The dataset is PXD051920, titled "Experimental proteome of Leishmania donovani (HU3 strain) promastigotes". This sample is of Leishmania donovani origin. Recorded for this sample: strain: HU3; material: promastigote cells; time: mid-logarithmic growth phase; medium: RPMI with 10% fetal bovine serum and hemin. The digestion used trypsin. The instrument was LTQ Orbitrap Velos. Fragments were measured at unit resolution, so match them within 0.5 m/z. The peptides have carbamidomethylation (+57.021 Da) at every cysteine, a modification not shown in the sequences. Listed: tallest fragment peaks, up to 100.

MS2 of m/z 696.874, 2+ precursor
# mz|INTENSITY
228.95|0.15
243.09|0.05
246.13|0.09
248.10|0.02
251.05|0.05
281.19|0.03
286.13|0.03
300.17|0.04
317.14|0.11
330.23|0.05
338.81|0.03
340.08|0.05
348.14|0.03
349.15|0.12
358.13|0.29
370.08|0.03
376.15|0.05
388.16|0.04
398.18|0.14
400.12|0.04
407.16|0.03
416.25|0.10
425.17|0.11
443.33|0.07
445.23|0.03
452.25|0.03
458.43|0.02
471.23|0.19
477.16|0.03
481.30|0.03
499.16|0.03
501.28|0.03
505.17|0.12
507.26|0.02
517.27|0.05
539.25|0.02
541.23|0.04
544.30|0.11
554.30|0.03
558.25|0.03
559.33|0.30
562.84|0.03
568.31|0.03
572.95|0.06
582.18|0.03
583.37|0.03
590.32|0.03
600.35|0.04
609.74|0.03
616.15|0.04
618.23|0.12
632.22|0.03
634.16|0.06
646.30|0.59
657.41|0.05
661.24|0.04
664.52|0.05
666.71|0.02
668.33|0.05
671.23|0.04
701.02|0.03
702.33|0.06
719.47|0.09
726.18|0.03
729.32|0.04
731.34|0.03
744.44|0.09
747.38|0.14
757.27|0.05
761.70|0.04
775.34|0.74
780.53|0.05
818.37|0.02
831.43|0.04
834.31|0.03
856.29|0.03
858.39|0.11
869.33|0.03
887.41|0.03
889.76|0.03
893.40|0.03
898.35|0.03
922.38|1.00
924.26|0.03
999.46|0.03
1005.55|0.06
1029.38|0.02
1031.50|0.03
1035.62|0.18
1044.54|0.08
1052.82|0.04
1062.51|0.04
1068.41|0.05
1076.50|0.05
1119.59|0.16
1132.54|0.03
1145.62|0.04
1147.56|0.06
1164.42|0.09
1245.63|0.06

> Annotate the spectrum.
| m/z | ion |
|---|---|
| 248.10 | y2 +TK |
| 349.15 | y3 +T |
| 559.33 | y5 +PI |
| 646.30 | y6 +S |
| 775.34 | y7 +E |
| 922.38 | y8 +F |
| 1035.62 | y9 +L |
| 1164.42 | y10 +E |
| 228.95 | b2 +ID |
| 358.13 | b3 +E |
| 471.23 | b4 +L |
| 618.23 | b5 +F |
| 747.38 | b6 +E |
| 834.31 | b7 +S |
| 1044.54 | b9 +PI |
| 1145.62 | b10 +T |
| 445.23 | y4-NH3 |
| 541.23 | y5-H2O |
| 1147.56 | y10-NH3 |
| 340.08 | b3-H2O |
| 600.35 | b5-H2O |
| 729.32 | b6-H2O |
| 590.32 | a5 |

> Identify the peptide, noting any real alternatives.
IDELFESPITTK
Estimated confidence: 99%
Not ruled out: none

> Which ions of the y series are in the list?
y2, y3, y5, y6, y7, y8, y9 and y10.

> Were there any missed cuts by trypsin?
No site was missed.

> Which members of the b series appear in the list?
b2, b3, b4, b5, b6, b7, b9 and b10.

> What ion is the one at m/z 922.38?
The peak at m/z 922.38 is the ion y8, which here means the last 8 residues (FESPITTK), charge 1+.